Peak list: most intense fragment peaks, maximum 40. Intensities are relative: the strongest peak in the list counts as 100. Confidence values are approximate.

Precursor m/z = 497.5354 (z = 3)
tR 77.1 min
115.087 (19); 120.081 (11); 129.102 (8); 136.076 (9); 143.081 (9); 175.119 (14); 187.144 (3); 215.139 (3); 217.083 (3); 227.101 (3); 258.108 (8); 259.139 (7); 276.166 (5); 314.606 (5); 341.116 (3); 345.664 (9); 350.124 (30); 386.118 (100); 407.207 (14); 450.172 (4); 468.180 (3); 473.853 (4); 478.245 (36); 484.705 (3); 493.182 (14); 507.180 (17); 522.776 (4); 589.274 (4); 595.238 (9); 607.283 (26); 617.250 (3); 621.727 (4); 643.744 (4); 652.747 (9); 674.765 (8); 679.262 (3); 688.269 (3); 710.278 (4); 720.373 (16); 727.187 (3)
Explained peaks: 175.119 = y1+ +R; 276.166 = y2+ +T; 407.207 = y3+ +M; 478.245 = y4+ +A; 607.283 = y5+ +E; 720.373 = y6+ +I; 617.250 = y11++; 674.765 = y12++ +D; 710.278 = y13++ +A; 473.853 = y13+++; 143.081 = b2+ +AA; 258.108 = b3+ +D; 259.139 = y2-NH3+; 589.274 = y5-H2O+; 115.087 = a2+
Interpretation: AADMTGADIEAMTR with a calcium ion in place of two protons (+37.947 Da); the site is not settled
How sure: 0.90
Protein match: Large ribosomal subunit protein uL11 (rplK, P0A7J9)
Location: 114-127
Protein's organism: Escherichia coli
Precursor neutral mass: 1489.584 Da

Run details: The study's record names Escherichia coli and Bacillus subtilis subsp. subtilis 6051-HGW. The sample: strain: K12; material: cells; medium: M9 minimal medium with glucose; treatment: glucose-2-13C labeling; dose: 0% 13C2 glucose (natural abundance). Digest: trypsin. Instrument = Q Exactive Plus; fragmentation = HCD.